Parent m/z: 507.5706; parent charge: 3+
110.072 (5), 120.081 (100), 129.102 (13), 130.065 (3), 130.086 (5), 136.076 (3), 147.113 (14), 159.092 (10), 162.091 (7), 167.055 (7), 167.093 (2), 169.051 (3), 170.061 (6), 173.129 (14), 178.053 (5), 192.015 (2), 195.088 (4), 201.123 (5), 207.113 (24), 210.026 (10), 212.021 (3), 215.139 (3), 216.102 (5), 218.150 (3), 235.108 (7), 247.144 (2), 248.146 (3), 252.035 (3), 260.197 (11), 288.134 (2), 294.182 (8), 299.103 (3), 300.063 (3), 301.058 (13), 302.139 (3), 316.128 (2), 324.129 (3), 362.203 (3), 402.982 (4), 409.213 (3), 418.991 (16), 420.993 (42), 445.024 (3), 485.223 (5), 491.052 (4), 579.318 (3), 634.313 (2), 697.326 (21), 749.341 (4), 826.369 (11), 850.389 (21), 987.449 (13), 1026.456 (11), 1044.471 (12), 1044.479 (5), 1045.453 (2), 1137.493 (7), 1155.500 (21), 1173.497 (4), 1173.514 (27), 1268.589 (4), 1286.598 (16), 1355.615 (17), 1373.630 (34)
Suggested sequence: FSIEGHTD[+57.0215]NTGSAK - tentative
Observed mass: 1519.690 Da
Annotation: immonium H at 110.072; immonium F at 120.081; y1-H2O at 129.102; y1-NH3 at 130.086; y1 at 147.113; internal GH-CO at 167.093; internal GH at 195.088; y2-NH3 at 201.123; a2 at 207.113; y2 at 218.150; b2 at 235.108; internal EGH at 324.129; y4 at 362.203; y9-H2O++ at 485.223; y7 at 749.341; y8 at 850.389; y9 at 987.449; y10-H2O at 1026.456; y10 at 1044.471; y11-H2O at 1155.500; y11 at 1173.514; y12-H2O at 1268.589; y12 at 1286.598; y13-H2O at 1355.615; y13 at 1373.630

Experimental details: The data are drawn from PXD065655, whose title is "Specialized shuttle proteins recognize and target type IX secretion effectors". Sample source (organism): Flavobacterium johnsoniae. Sample details: strain: CJ1827 (streptomycin-resistant derivative of ATCC 17061); material: cell lysate; medium: Casitone Yeast Extract (CYE); extract: anti-GFP co-immunoprecipitation after DSSO cross-linking. Proteolytic enzyme: trypsin. Recorded on Q Exactive Plus. Note that fragments of known charge are reported as if singly charged.